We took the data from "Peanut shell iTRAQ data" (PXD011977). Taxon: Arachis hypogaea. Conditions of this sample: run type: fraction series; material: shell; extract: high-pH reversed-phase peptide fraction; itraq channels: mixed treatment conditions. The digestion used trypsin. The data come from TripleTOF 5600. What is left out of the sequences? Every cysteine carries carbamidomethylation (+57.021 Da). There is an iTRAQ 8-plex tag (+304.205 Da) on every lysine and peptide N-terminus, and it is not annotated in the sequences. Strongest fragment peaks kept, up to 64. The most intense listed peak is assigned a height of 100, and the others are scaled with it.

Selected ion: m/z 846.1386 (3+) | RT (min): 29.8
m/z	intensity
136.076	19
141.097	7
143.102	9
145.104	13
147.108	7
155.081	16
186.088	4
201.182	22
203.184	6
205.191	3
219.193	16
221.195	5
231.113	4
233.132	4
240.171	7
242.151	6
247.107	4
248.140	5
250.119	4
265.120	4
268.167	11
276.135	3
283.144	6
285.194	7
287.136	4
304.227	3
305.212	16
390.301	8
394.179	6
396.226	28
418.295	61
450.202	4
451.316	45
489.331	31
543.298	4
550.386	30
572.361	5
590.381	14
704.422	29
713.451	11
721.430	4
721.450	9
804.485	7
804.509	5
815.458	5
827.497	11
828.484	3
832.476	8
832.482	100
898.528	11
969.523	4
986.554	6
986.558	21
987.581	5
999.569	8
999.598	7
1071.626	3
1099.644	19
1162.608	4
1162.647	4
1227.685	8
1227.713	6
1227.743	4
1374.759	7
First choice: IATNQPGLQFYTANYVK (high)
Mods: only the fixed ones | Elemental formula: C103[13C]14H182N28[15N]2O32 | Theoretical neutral mass: 2535.3947 Da | Observed mass: 2535.394 Da | Order not shown by the fragments: P6-G7
Interpreted peaks:
y1: 451.316
y2: 550.386
y3: 713.451
y4: 827.497
y5: 898.528
y6: 999.569
y7: 1162.647
b1: 418.295
b2: 489.331
b3: 590.381
b4: 704.422
b5: 832.482
b7: 986.558
b8: 1099.644
b9: 1227.713
b10: 1374.759
b3-H2O: 572.361
b5-NH3: 815.458
b7-NH3: 969.523
a1: 390.301
a5: 804.485
PG internal: 155.081
AN internal: 186.088
LQ internal: 242.151
YT-H2O internal: 247.107
QF-CO internal: 248.140
YT internal: 265.120
PGL internal: 268.167
QF internal: 276.135
ATN internal: 287.136
QPGL internal: 396.226
imm. Y: 136.076
tag ion: 305.212